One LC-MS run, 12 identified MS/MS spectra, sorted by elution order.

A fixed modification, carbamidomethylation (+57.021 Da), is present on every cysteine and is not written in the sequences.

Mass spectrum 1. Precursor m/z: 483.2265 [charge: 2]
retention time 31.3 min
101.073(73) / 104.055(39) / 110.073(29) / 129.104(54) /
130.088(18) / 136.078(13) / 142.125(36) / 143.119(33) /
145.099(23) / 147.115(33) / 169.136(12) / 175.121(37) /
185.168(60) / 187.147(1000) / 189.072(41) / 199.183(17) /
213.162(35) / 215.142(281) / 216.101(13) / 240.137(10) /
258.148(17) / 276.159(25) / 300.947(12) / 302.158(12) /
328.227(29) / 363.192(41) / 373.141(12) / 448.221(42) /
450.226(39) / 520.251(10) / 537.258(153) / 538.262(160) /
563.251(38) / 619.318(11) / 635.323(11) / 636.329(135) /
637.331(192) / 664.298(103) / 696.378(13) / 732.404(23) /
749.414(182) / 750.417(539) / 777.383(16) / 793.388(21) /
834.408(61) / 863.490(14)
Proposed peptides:
1. MGITDASDR (90%)
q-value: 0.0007 | Species: Carnobacterium maltaromaticum | Order not fixed by the main ion series: A6-D8
Explained peaks:
Imm-M: 104.055
y1: 175.121
b2: 189.072
y4-NH3++: 216.101
b3: 302.158
y4: 448.221
y5: 563.251
y6: 664.298
y7: 777.383
y8: 834.408

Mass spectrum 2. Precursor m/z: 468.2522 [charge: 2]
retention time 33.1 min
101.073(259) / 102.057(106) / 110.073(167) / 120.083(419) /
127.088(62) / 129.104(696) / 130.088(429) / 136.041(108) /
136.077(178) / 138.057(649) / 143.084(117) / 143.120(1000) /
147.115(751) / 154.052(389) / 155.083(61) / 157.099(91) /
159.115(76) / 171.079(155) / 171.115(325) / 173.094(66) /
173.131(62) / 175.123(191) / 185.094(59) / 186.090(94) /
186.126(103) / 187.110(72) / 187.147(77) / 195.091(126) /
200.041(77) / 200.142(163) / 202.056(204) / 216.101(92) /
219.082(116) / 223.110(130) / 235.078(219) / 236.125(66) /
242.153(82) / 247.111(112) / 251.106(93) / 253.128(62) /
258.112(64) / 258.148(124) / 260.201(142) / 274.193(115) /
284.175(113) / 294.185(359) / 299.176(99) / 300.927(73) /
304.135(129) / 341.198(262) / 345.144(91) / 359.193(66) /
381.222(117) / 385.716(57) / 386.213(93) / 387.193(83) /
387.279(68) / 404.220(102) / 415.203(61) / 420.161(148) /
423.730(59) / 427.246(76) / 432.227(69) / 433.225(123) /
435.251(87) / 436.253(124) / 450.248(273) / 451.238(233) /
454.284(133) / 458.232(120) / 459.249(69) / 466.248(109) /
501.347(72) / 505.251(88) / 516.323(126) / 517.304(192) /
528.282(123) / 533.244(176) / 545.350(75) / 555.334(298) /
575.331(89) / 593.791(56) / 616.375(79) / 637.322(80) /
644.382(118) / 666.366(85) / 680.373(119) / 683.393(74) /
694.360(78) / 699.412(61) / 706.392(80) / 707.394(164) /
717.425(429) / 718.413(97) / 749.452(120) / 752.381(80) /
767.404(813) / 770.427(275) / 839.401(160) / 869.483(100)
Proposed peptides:
1. AM(ox)TDQLIK (90%)
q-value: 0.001 | Order not fixed by the main ion series: A1-M2, Q5-L6
Explained peaks:
Imm-Q: 101.073
y1-H2O: 129.104
y1-NH3: 130.088
y1: 147.115
b2-CH4SO: 155.083
b2: 219.082
y2: 260.201
y7-H2O++: 423.730
precursor-CH4SO++: 436.253
precursor-H2O++: 459.249
y4: 501.347
y5: 616.375
y6-H2O: 699.412
y6: 717.425
Probably mixed in: SM(ox)QGIVSQTIGHK, charge 3, m/z 467.92; its peaks: b2 235.078, y2 284.175, y3 341.198, b4 420.161, y4 454.284, b5 533.244, y5 555.334, y6 683.393, y7 770.427

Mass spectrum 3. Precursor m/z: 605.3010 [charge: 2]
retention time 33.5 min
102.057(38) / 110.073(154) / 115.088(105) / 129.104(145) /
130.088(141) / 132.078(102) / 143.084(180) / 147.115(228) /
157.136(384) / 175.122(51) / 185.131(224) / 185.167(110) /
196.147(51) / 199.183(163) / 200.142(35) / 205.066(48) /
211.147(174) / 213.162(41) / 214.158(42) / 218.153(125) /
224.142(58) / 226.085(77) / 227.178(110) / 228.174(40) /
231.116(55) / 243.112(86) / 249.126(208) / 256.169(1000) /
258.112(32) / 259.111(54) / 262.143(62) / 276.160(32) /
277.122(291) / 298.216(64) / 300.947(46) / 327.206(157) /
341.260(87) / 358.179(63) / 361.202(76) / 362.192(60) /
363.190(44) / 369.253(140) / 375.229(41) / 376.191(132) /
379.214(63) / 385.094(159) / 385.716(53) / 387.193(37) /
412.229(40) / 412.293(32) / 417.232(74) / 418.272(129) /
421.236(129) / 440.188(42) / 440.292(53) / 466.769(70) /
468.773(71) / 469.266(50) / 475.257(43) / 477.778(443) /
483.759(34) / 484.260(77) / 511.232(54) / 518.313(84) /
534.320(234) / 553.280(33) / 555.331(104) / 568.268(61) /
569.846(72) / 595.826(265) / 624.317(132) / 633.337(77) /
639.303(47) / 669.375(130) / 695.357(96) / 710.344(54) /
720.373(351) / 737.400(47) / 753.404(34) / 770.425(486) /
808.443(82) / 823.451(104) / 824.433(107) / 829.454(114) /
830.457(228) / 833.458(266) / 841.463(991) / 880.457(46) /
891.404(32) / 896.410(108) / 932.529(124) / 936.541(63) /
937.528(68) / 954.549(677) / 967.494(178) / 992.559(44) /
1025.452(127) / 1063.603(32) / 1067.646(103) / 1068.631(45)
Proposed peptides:
1. NQSTQEFIDK (90%)
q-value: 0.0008 | Order not fixed by the main ion series: N1-Q2, T4-F7
Explained peaks:
Imm-E: 102.057
y1-H2O: 129.104
y1-NH3: 130.088
y1: 147.115
b2-NH3: 226.085
b2: 243.112
y2: 262.143
y3: 375.229
y5-H2O: 633.337
y7: 880.457
y8: 967.494
Probably mixed in: AAILATNHSLAK, charge 2, m/z 605.36; its peaks: b2 143.084, y2 218.153, b3 256.169, b4 369.253, y4 418.272, b5 440.292, y5 555.331, y6 669.375, y7 770.425, y8 841.463, y9 954.549, b11 1063.603

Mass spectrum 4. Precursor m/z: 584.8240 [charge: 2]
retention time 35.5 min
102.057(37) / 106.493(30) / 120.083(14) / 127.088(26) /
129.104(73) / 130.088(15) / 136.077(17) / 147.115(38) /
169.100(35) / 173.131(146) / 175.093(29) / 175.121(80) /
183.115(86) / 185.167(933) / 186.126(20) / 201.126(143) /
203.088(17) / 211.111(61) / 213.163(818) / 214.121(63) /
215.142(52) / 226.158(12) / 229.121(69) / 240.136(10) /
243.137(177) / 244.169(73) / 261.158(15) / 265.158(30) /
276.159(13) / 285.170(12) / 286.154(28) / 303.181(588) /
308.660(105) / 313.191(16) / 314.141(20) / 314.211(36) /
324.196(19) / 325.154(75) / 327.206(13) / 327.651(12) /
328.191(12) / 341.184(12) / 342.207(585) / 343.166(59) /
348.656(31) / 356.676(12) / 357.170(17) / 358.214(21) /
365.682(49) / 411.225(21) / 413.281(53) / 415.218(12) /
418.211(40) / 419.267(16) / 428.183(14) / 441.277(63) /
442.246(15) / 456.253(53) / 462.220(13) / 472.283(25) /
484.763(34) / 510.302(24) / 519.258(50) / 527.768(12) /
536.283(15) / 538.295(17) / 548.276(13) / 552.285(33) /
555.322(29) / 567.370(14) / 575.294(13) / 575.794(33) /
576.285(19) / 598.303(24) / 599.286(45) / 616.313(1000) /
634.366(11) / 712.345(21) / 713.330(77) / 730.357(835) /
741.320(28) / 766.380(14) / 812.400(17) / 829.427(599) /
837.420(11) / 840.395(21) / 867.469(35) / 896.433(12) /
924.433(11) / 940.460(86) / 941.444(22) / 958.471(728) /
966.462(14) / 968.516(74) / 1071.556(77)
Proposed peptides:
1. SLTGDYLSGKK (90%)
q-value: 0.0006 | Species: Carnobacterium maltaromaticum | Order not fixed by the main ion series: S1-L2, G4-L7, S8-K10
Explained peaks:
y1-H2O: 129.104
y1-NH3: 130.088
Imm-Y: 136.077
y1: 147.115
a2: 173.131
b2-H2O: 183.115
b2: 201.126
b4-H2O: 341.184
y4: 419.267
y9++: 484.763
y8: 867.469
y9: 968.516
Probably mixed in: VLEVNPTDQR, charge 2, m/z 585.82; its peaks: y1 175.121, b2 213.163, y2 303.181, b3 342.207, y3 418.211, b4 441.277, y4 519.258, b5 555.322, y5 616.313, y6 730.357, y7 829.427, y8 958.471, y9 1071.556

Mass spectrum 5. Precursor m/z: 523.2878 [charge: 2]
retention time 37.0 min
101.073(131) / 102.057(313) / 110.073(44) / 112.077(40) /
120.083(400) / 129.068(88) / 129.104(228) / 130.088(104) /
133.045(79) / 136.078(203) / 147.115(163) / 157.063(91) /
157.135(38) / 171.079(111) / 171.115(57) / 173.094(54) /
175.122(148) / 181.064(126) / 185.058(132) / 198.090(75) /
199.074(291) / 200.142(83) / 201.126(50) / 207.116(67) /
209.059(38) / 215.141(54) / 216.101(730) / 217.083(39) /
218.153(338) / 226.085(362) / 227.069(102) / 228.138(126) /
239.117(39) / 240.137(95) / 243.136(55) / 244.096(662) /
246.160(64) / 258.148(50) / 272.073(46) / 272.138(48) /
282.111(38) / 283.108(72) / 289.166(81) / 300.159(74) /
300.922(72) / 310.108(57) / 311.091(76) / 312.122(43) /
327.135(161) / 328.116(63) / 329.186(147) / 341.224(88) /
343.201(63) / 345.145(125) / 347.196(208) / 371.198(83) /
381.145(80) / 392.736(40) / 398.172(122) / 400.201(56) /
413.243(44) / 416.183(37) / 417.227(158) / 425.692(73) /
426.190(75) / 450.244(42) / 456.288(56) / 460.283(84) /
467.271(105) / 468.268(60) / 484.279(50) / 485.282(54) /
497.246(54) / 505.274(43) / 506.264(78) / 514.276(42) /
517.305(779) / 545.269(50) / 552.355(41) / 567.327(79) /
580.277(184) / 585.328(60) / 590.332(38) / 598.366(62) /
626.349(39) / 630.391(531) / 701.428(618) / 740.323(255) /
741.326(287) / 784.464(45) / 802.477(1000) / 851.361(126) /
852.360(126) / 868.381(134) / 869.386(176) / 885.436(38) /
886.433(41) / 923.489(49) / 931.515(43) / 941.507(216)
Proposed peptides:
1. NETALGLEAK (99%)
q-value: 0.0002 | Species: Carnobacterium maltaromaticum | Order not fixed by the main ion series: none
Explained peaks:
Imm-E: 102.057
y1-H2O: 129.104
y1-NH3: 130.088
y1: 147.115
int. LG: 171.115
int. TA: 173.094
y2-H2O: 200.142
y2-NH3: 201.126
int. LE-CO: 215.141
a2: 216.101
y2: 218.153
b2-H2O: 226.085
b2-NH3: 227.069
int. LE: 243.136
b2: 244.096
int. GLE: 300.159
b3-H2O: 327.135
b3-NH3: 328.116
y3-H2O: 329.186
int. TALG: 343.201
b3: 345.145
y3: 347.196
int. GLEA: 371.198
y8-H2O++: 392.736
b4-H2O: 398.172
int. LGLE: 413.243
b4: 416.183
y4: 460.283
y5: 517.305
y6: 630.391
y7: 701.428
y8-H2O: 784.464
y8: 802.477
y9: 931.515

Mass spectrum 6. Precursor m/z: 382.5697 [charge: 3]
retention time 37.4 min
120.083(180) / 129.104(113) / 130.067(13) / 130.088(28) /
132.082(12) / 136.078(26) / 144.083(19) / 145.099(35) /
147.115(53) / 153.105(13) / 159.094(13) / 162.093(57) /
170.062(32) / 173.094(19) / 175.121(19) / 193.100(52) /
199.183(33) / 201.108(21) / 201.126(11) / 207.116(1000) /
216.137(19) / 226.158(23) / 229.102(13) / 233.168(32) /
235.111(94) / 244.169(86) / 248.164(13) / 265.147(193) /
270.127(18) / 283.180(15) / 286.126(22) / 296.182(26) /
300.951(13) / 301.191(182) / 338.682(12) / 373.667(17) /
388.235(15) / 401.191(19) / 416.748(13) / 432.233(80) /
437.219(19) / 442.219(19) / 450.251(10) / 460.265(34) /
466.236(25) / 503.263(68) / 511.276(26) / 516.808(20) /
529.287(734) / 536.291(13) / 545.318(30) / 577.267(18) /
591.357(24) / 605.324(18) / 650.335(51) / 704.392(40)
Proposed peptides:
1. LLSKVDELTK (90%)
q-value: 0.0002 | Order not fixed by the main ion series: D6-L8
Explained peaks:
y1-H2O: 129.104
y1-NH3: 130.088
y1: 147.115
a2: 199.183
y2: 248.164
y7++: 416.748
y8++: 460.265
y9++: 516.808
y5: 605.324
y6: 704.392

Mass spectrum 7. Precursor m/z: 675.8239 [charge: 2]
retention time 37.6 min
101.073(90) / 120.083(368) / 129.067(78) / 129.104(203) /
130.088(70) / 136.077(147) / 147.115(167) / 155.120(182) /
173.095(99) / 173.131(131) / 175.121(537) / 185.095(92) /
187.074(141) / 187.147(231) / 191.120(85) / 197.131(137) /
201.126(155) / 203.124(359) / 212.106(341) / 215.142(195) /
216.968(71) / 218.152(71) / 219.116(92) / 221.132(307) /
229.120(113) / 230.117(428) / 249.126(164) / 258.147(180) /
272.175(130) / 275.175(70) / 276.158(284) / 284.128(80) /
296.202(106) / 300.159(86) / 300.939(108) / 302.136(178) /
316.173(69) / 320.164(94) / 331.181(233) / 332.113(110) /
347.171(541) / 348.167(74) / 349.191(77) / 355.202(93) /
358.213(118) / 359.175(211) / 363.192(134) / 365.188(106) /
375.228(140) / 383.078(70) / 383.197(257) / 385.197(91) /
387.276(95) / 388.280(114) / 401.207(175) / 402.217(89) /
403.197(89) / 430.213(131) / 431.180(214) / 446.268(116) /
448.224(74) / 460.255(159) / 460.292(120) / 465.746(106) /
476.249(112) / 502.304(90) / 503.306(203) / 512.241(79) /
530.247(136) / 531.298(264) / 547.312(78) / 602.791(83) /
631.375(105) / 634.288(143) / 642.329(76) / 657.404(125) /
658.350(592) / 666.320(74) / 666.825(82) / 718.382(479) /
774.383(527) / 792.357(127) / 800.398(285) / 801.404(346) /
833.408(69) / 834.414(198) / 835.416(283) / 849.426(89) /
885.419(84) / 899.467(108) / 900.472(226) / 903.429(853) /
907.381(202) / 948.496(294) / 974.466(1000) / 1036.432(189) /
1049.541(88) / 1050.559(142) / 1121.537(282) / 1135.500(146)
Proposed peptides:
1. GATFAEDQAIGDR (90%)
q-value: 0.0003 | Species: Carnobacterium maltaromaticum | Order not fixed by the main ion series: G1-A2, D7-Q8, G11-D12
Explained peaks:
a2: 101.073
Imm-F: 120.083
b2: 129.067
y1: 175.121
b3-H2O: 212.106
b3: 230.117
int. ATF: 320.164
y3: 347.171
b4-H2O: 359.175
b5-H2O: 430.213
b5: 448.224
y4: 460.255
y5: 531.298
y11-H2O++: 602.791
y6-NH3: 642.329
precursor-H2O++: 666.825
y7: 774.383
y8-H2O: 885.419
y8: 903.429
y9: 974.466
y10: 1121.537

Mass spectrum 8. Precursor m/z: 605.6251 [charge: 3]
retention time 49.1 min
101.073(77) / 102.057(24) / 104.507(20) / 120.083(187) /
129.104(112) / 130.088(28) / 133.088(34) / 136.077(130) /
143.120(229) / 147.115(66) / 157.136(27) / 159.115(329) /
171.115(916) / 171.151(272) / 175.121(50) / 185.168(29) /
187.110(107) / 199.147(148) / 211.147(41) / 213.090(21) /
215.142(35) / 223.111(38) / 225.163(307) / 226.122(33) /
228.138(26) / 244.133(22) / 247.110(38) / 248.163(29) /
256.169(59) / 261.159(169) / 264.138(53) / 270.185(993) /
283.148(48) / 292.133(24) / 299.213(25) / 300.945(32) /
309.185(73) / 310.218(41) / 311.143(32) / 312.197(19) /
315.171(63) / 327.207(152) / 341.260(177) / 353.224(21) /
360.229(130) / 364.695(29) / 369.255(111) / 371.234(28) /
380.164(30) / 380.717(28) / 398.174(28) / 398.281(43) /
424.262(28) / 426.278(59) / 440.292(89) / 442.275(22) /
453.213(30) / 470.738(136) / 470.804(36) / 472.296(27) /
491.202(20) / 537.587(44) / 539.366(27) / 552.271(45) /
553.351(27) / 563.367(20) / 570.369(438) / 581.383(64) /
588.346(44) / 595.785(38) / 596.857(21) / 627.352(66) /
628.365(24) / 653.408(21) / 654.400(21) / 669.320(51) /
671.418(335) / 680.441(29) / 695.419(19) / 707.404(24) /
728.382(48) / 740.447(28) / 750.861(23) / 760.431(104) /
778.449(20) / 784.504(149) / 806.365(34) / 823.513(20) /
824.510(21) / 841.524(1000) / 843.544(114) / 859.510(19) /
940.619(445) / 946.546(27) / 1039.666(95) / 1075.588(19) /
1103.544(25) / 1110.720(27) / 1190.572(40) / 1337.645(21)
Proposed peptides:
1. SVQYFSYPDFKYDR (90%)
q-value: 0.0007 | Species: Carnobacterium maltaromaticum | Order not fixed by the main ion series: S1-V2, P8-D9, F10-K11, Y12-D13
Explained peaks:
Imm-Q: 101.073
Imm-F: 120.083
Imm-Y: 136.077
a2: 159.115
y1: 175.121
b2: 187.110
b3: 315.171
y5++: 364.695
y3: 453.213
y7++: 470.738
y8++: 552.271
y9++: 595.785
y10++: 669.320
y5: 728.382
y12-NH3++: 806.365
y9: 1190.572
y10: 1337.645

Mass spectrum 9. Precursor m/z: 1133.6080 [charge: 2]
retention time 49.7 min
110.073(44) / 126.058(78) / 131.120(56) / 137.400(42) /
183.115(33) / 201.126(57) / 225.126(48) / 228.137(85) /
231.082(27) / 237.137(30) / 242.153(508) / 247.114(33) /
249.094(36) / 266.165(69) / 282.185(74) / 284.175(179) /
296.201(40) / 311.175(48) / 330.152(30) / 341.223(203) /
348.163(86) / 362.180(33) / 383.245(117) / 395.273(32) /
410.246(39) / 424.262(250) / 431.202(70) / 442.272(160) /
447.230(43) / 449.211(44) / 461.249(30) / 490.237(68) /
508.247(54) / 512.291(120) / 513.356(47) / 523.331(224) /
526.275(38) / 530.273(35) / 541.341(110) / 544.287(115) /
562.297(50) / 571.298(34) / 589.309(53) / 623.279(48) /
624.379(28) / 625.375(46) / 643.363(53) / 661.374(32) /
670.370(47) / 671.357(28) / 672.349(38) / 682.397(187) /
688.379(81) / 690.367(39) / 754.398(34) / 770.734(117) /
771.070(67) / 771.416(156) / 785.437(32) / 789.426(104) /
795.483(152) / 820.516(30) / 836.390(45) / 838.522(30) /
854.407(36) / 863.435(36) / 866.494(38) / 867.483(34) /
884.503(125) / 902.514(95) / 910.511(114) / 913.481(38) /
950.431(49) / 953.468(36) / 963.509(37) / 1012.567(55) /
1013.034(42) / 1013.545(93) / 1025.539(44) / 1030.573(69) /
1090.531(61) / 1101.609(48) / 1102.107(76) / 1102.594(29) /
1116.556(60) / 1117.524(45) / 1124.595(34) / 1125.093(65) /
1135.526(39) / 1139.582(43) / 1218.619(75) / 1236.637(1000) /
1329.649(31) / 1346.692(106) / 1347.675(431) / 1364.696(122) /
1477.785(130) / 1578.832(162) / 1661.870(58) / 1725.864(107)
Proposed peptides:
1. LQVTVM(ox)TIQPNDDIGLEVHK (99%)
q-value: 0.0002 | Species: Carnobacterium maltaromaticum | Order not fixed by the main ion series: L1-Q2, H19-K20
Explained peaks:
Imm-H: 110.073
int. VT-H2O: 183.115
int. VT: 201.126
b2-NH3: 225.126
int. QV: 228.137
int. M(ox)T-H2O: 231.082
int. VH: 237.137
b2: 242.153
int. VM(ox): 247.114
int. M(ox)T: 249.094
y2-H2O: 266.165
y2: 284.175
int. TVM(ox)-H2O: 330.152
b3: 341.223
int. TVM(ox): 348.163
int. M(ox)TI: 362.180
y3: 383.245
b4-H2O: 424.262
b4: 442.272
int. VTVM(ox): 447.230
int. TVM(ox)T: 449.211
int. VM(ox)TI: 461.249
int. M(ox)TIQ: 490.237
y4: 512.291
b5-H2O: 523.331
b5: 541.341
b6-CH4SO: 624.379
y5: 625.375
b6-H2O: 670.370
b6-NH3: 671.357
y6: 682.397
b6: 688.379
b7-H2O: 771.416
b7: 789.426
y7: 795.483
y15++: 863.435
b8-H2O: 884.503
b8: 902.514
y8: 910.511
b9-H2O: 1012.567
y18++: 1013.034
b9-NH3: 1013.545
y9: 1025.539
b9: 1030.573
precursor-CH4SO++: 1101.609
precursor-CH4SO++ M+1: 1102.107
precursor-H2O++: 1124.595
precursor-NH3++: 1125.093
y10: 1139.582
y11-H2O: 1218.619
y11: 1236.637
y12-H2O: 1346.692
y12-NH3: 1347.675
y12: 1364.696
y13: 1477.785
y14: 1578.832
y15-CH4SO: 1661.870
y15: 1725.864

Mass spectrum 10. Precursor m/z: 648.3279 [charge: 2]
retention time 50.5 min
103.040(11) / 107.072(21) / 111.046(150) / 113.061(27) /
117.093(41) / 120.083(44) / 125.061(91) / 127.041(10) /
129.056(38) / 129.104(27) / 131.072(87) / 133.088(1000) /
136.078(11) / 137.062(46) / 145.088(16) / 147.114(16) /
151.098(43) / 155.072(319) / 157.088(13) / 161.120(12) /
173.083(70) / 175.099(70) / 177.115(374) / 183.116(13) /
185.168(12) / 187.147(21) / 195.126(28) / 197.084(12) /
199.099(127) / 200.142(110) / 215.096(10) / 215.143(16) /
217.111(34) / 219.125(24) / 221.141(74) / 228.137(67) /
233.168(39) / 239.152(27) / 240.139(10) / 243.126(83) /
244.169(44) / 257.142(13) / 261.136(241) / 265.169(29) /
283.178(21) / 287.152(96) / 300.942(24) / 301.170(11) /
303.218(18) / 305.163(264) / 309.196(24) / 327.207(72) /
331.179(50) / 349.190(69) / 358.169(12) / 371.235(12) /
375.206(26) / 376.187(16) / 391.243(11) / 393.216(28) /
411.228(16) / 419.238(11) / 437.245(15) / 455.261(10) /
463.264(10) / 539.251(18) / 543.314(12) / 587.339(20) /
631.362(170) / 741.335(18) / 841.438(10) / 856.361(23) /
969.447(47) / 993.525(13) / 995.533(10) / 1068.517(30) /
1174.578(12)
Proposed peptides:
1. NLVLDAMYDNK (90%)
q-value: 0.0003 | Species: Carnobacterium maltaromaticum | Order not fixed by the main ion series: N1-L2, A6-M7, D9-N10
Explained peaks:
y1-H2O: 129.104
Imm-Y: 136.078
y1: 147.114
a2: 200.142
b2: 228.137
b3-H2O: 309.196
b3: 327.207
y3: 376.187
y4: 539.251
y6: 741.335
y7: 856.361
y8: 969.447
y9: 1068.517

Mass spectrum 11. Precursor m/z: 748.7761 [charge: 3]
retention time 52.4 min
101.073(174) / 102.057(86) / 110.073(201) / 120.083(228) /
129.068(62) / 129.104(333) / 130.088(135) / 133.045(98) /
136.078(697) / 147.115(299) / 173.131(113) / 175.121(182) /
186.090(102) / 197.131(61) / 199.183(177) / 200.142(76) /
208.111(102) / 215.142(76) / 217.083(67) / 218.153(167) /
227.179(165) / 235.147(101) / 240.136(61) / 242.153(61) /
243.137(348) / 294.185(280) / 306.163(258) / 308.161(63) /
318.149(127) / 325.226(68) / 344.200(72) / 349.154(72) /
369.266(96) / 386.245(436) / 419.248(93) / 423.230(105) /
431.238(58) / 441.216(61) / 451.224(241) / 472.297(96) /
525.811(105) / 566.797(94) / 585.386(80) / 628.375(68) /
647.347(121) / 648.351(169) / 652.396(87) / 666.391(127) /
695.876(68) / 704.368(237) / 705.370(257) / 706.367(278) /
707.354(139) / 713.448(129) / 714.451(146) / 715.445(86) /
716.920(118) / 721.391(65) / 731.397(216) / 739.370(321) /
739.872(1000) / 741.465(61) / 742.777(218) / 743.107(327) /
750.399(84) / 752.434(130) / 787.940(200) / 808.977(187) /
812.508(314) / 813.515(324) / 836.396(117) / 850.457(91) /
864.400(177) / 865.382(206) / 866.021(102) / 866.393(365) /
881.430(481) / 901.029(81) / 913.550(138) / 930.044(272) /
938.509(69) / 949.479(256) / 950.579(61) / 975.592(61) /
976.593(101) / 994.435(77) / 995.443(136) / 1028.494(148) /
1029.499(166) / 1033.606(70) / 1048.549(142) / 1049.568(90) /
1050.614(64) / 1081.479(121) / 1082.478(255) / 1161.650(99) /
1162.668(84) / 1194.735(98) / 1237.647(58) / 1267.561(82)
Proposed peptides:
1. RVIPLQVSGPFHTALLEPAAK (99%)
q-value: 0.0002 | Species: Carnobacterium maltaromaticum | Order not fixed by the main ion series: R1-I3, P4-F11, L16-E17, P18-A19
Explained peaks:
Imm-Q: 101.073
Imm-E: 102.057
Imm-H: 110.073
Imm-F: 120.083
y1-H2O: 129.104
y1-NH3: 130.088
y1: 147.115
y2-H2O: 200.142
y2: 218.153
b3: 369.266
y4: 386.245
y10++: 525.811
y6: 628.375
b12++: 666.391
b13++: 716.920
y7: 741.465
precursor-H2O+++: 742.777
precursor-NH3+++: 743.107
b14++: 752.434
b15++: 808.977
y8: 812.508
y8 M+1: 813.515
y9: 913.550
b17++: 930.044
y10: 1050.614
Probably mixed in: KPVFLQVYGQSECGPMIMR, charge 3, m/z 747.38; its peaks: y1 175.121, y2 306.163, b3 325.226, y3 419.248, b4 472.297, b5 585.386, y5 647.347, y6 704.368, b6 713.448, y7 864.400

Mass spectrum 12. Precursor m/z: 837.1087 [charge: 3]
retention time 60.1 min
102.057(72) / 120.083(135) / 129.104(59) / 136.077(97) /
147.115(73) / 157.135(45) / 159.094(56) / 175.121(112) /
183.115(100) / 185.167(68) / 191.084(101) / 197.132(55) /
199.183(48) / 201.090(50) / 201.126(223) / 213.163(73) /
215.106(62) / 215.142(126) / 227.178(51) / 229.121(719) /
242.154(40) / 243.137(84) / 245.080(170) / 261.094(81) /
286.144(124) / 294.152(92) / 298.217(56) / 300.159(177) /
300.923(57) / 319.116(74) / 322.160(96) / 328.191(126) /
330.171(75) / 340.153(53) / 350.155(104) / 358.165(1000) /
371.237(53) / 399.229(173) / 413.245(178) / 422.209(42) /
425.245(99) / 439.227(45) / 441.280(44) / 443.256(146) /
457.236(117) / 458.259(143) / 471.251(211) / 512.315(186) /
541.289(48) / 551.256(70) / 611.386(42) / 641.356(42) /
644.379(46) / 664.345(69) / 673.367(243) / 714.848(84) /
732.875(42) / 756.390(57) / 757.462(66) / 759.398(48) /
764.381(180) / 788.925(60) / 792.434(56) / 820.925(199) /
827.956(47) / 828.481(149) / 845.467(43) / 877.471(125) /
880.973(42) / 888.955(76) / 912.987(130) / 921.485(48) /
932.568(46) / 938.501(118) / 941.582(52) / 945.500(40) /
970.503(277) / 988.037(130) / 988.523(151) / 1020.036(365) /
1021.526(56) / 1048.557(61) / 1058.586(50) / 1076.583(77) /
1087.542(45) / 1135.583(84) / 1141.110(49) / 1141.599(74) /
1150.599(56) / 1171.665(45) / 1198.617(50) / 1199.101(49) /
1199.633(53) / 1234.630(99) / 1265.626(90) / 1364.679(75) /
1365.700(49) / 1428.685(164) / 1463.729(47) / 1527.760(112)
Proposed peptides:
1. LDEIVDALIVYDQTEKLEQM(ox)K (99%)
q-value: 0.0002 | Species: Carnobacterium maltaromaticum | Order not fixed by the main ion series: Q13-T14
Explained peaks:
Imm-E: 102.057
y1-H2O: 129.104
Imm-Y: 136.077
y1: 147.115
int. IV-CO: 185.167
int. LI-CO: 199.183
a2: 201.126
int. IV: 213.163
int. VD: 215.106
int. EI-CO: 215.142
int. LI: 227.178
b2: 229.121
int. EI: 243.137
int. DE: 245.080
int. VDA: 286.144
y2: 294.152
int. ALI: 298.217
int. DAL: 300.159
int. IVD: 328.191
a3: 330.171
b3-H2O: 340.153
b3: 358.165
int. IVDA: 399.229
int. DALI: 413.245
y3: 422.209
a4: 443.256
int. DEIV: 457.236
b4: 471.251
y4: 551.256
y5: 664.345
y11++: 714.848
b7: 756.390
y12++: 764.381
y13-CH4SO++: 788.925
y6: 792.434
y13++: 820.925
y14-CH4SO++: 845.467
y14++: 877.471
y15++: 912.987
y7: 921.485
y16-CH4SO++: 938.501
y16++: 970.503
y17-CH4SO++: 988.037
y17++: 1020.036
y18++: 1076.583
y19++: 1141.110
y9: 1150.599
y20++: 1198.617
y10: 1265.626
y11: 1428.685
y12: 1527.760

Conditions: The sample: material: bacterial cells; medium: meat simulation medium; time: exponential growth phase. Protein cleavage by trypsin. Tandem mass spectra were obtained on Q Exactive HF-X by means of HCD fragmentation.